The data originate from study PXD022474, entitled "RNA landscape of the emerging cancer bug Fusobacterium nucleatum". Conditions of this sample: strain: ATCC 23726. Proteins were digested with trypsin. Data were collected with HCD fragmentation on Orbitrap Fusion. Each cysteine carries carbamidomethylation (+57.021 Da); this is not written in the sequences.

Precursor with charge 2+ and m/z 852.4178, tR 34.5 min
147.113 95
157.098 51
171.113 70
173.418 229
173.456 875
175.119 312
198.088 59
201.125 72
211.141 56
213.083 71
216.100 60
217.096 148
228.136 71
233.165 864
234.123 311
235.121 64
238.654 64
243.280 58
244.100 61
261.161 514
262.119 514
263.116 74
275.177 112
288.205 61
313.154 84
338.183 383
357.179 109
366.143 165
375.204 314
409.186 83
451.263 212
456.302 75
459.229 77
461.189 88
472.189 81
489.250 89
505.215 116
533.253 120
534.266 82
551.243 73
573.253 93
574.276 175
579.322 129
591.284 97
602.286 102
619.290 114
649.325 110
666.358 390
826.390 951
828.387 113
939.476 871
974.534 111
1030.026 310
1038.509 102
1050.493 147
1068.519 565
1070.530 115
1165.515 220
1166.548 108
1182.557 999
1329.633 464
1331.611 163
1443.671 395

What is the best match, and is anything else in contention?
LFNFNELCSQIYR
ID confidence: 0.99

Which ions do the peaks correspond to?
y_1 +R 175.119
y_2 +Y 338.183
y_3 +I 451.263
y_4 +Q 579.322
y_5 +S 666.358
y_6 +C 826.390
y_7 +L 939.476
y_8 +E 1068.519
y_9 +N 1182.557
y_10 +F 1329.633
y_11 +N 1443.671
b_2 +LF 261.161
b_3 +N 375.204
b_5-NH3 619.290
a_2 233.165
int. SQ-H2O 198.088
int. SQ 216.100
int. FN-CO 234.123
int. FN 262.119
int. NEL 357.179
int. FNF 409.186

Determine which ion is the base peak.
The peak at m/z 1182.557 is assigned to y_9, which represents the last 9 residues (NELCSQIYR), charge 1+.

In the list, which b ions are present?
b2 and b3.

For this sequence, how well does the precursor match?
The calculated m/z comes out at 852.4141, for an error of +4.3 ppm.

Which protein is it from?
tRNA(Met) cytidine acetate ligase (tmcAL, Q8RFG6), residues 368 to 380.